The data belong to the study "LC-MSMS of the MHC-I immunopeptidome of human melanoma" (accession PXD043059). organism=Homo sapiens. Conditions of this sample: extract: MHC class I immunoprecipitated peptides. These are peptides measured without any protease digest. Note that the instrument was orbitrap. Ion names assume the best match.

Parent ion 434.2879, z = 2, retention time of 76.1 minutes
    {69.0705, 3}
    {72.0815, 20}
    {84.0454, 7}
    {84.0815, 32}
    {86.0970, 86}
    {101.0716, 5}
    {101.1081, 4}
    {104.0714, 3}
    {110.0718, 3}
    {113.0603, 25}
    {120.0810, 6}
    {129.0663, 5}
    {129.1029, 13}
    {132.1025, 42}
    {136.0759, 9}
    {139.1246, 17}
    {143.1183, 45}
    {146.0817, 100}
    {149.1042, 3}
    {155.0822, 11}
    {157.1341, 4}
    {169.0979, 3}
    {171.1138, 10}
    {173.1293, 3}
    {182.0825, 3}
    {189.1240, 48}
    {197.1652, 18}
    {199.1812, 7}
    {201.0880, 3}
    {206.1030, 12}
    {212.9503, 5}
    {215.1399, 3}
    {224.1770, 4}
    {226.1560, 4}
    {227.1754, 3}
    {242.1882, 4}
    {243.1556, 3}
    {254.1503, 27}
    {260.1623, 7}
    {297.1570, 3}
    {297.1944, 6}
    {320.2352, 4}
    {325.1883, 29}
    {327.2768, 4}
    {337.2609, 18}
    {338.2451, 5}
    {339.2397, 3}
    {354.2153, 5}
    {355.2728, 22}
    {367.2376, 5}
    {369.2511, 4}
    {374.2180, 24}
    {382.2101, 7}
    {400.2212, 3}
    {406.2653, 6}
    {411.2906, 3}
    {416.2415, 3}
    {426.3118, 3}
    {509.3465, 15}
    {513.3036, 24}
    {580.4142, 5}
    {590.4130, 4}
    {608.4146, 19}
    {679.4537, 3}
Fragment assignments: y1 +I 132.1025; y2 +G 189.1240; y3 +A 260.1623; y6 +PGV 513.3036; b2 +KL 242.1882; b3 +L 355.2728; b5 +PG 509.3465; b6 +V 608.4146; b7 +A 679.4537; y2-H2O 171.1138; b2-H2O 224.1770; b3-H2O 337.2609; b3-NH3 338.2451; b6-H2O 590.4130; a1 101.1081; a3 327.2768; internal PGV 254.1503; internal PGVA 325.1883; internal LPGV 367.2376; internal PGVAG 382.2101; Imm-V 72.0815; Imm-K-NH3 84.0815; Imm-L/I 86.0970
First choice: KLLPGVAGI 99%
Modified residues: none
Formula: C41H74N10O10
Calculated monoisotopic mass: 866.5589 Da
Precursor mass error: +2.7 ppm
Precursor neutral mass: 866.561 Da
Residues whose order the peaks leave open: K1-L2, P4-G5